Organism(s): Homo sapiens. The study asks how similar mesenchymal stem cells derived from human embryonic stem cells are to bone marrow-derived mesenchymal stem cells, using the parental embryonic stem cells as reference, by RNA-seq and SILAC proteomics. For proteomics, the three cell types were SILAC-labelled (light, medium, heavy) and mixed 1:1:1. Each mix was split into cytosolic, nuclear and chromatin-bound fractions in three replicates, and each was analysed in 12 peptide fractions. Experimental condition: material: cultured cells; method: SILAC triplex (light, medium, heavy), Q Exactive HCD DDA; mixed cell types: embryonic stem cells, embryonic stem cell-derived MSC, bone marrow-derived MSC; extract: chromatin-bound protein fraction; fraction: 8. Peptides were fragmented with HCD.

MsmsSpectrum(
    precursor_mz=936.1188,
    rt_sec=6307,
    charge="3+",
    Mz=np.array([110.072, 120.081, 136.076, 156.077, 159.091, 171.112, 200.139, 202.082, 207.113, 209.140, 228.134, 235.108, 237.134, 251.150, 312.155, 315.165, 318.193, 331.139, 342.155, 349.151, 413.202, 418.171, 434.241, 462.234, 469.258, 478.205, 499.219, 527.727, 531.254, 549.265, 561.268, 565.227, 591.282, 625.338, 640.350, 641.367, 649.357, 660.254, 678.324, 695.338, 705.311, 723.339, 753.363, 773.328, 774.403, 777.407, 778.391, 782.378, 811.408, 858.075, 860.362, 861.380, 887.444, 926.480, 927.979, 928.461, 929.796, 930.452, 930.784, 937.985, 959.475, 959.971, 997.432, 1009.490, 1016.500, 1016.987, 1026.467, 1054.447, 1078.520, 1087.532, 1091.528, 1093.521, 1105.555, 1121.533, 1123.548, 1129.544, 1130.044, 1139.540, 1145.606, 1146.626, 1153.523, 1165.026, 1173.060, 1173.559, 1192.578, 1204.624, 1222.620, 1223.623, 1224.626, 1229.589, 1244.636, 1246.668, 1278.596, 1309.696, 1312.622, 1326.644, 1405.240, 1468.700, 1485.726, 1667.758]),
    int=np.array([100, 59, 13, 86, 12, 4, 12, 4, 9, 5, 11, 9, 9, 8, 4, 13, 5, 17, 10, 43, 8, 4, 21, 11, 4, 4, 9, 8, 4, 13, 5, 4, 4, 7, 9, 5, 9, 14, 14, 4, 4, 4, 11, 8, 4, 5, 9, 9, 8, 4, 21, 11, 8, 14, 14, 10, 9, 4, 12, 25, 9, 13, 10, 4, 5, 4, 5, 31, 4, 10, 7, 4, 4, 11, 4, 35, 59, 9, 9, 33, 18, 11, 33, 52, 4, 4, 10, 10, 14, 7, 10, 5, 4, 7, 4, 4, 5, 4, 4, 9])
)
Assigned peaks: 156.077 y1, 342.155 y2, 660.254 y5, 773.328 y6, 860.362 y7, 997.432 y8, 499.219 y8++, 1054.447 y9, 527.727 y9++, 1153.523 y10, 959.475 y17++, 1016.500 y18++, 1129.544 y20++, 1173.060 y21++, 1229.589 y22++, 235.108 b2, 349.151 b3, 462.234 b4, 549.265 b5, 1026.467 b9, 1139.540 b10, 782.378 y14-NH3++, 331.139 b3-H2O, 531.254 b5-H2O, 1121.533 b10-H2O, 561.268 b10-H2O++, 1173.559 b22-H2O++, 207.113 a2, 434.241 a4, 930.452 parent-NH3+++, 171.112 int(LG), 200.139 int(NI-CO), 202.082 int(SN), 228.134 int(NI), 251.150 int(HI), 315.165 int(SNI), 478.205 int(PENH), 678.324 int(PENHIS), 110.072 Imm-H, 120.081 Imm-F, 159.091 Imm-W, 930.784 parent-NH3+++ iso1, 959.971 y17++ iso1, 1130.044 y20++ iso1
Top hit: FSNISPENHISLTNVVGHSLGC(cam)TWH [99%]
Mods: carbamidomethylation on C22
Molecular formula: C123H184N36O38S
Precursor mass error: +1.9 ppm
Protein's organism: Homo sapiens
Stretches of unproven order: F1-S2, P6-E7, S11-V15, G21-T23